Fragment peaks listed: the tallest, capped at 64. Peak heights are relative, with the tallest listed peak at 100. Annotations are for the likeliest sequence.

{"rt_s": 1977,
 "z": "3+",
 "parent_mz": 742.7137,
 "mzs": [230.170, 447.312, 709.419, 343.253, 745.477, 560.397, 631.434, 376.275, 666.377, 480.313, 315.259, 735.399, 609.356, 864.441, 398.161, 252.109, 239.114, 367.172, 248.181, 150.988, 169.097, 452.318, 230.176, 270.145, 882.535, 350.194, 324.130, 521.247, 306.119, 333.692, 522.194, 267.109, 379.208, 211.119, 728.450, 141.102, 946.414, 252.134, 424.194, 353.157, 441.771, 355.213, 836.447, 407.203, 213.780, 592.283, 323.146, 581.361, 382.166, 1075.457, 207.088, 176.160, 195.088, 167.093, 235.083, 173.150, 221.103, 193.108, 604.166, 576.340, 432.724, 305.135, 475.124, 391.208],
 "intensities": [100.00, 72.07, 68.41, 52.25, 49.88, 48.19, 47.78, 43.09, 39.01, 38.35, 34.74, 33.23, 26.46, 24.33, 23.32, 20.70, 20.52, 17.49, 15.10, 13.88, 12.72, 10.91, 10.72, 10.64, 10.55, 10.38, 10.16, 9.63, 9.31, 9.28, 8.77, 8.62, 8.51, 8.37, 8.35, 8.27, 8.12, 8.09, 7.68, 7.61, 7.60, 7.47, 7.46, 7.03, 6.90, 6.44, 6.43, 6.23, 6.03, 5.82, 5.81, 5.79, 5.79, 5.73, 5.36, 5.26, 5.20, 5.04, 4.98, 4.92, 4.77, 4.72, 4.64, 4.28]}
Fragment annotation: cleaved tag (230.170); y2 (447.312); b1 (343.253); y5 (745.477); y3 (560.397); y4 (631.434); y1 (376.275); b4 (666.377); b2 (480.313); a1 (315.259); b3 (609.356); internal HN (252.109); internal TH (239.114); internal PA (169.097); a2 (452.318); internal PAT (270.145); y6 (882.535); internal HEG (324.130); internal PATHN (521.247); internal HEG-18 (306.119); b4^2 (333.692); internal HE (267.109); internal TH-28 (211.119); y5-17 (728.450); internal PA-28 (141.102); b6 (946.414); internal PAT-18 (252.134); internal ATHN (424.194); internal THN (353.157); y6^2 (441.771); internal PATH (407.203); internal PATHNA (592.283); internal HNA (323.146); a3 (581.361); b7 (1075.457); internal TH-18 (221.103); y9^2 (576.340); internal HEGC(+47.98) (475.124)
Candidates:
1) (+229.16)-IHEGC(+47.98)EEPATHNALAK(+229.16) (0.90)
Modified residues: a TMT 6/10/11-plex tag on the N-terminus, trioxidation on C5 and a TMT 6/10/11-plex tag on K16; Calculated mass: 2225.1152 Da; Mass error: +1.8 ppm; Explained intensity: 71%; Backbone bonds with an ion: 12 of 15; Residues whose order the peaks leave open: C5-E6, P8-T10

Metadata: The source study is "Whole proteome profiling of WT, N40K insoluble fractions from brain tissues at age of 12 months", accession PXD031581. Sample species: Mus musculus. Sample conditions: run type: fraction series; material: hippocampus; time: 12 months of age; extract: RIPA-insoluble fraction (8 M urea, 2% SDS); tmt mix: wild type and N40K transgenic; fraction: 30. Proteins were digested with trypsin. Recorded with HCD fragmentation (instrument: Q Exactive HF).